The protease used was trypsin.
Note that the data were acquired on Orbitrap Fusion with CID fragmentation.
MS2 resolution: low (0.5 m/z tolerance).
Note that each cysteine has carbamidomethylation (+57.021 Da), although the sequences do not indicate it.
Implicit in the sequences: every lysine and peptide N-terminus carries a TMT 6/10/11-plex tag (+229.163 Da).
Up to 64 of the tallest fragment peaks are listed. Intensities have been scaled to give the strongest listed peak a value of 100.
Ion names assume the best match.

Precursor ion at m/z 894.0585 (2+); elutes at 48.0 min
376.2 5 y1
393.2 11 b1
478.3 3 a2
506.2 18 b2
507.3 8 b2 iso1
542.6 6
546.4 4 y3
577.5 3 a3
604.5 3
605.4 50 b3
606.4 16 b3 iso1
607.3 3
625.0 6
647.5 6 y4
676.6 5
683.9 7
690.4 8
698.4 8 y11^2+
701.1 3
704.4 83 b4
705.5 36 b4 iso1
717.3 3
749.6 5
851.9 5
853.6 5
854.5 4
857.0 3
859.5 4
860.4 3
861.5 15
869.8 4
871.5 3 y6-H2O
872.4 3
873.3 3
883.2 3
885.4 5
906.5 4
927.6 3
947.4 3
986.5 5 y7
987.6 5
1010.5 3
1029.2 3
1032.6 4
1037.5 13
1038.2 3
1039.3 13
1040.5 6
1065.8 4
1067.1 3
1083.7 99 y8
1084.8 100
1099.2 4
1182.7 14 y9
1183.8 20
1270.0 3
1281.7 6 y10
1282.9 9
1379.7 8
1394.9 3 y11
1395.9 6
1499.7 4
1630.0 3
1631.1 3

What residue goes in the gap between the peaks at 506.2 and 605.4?
The gap amounts to 99.2; the matching residue is valine (V) at residue mass 99.1.

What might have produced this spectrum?
YLVVPPLETGLK
P(correct): 99%

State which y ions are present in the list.
y1, y3, y4, y7, y8, y9, y10 and y11.